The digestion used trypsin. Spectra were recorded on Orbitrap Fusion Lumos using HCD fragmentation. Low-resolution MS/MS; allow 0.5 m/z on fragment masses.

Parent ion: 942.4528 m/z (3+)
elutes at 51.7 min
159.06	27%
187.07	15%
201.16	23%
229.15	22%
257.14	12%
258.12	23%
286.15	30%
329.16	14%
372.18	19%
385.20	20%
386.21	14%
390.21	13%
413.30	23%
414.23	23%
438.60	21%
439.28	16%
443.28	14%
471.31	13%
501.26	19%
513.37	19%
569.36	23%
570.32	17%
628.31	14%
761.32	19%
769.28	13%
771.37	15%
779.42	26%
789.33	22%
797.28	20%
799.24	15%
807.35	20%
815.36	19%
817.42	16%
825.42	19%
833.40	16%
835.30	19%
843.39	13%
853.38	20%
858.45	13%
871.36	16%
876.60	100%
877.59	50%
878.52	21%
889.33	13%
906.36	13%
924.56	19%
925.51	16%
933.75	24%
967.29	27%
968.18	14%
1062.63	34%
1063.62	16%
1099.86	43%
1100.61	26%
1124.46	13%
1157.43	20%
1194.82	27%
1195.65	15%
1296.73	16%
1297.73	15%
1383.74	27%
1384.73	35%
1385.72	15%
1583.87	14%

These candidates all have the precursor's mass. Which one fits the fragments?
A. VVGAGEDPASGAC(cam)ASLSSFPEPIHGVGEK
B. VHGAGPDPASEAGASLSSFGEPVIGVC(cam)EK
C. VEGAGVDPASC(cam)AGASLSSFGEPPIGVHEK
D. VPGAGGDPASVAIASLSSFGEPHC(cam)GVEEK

C fits best. Matched b and y ion counts: 8 for A, 3 for B, 18 for C and 2 for D.

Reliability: secure
Identified fragments:
201.16: a(2)
229.15: b(2)
258.12: a(3) or y(2)-H2O
286.15: b(3)
413.30: y(3)
513.37: b(6)
569.36: y(5)
628.31: b(7)
779.42: y(7)
876.60: y(8)
877.59: y(8) 13C
1062.63: y(10)
1063.62: y(10) 13C
1099.86: y(22)²⁺
1157.43: y(23)²⁺ or b(25)²⁺
1296.73: y(12)
1297.73: y(12) 13C
1383.74: y(13)
1583.87: y(15)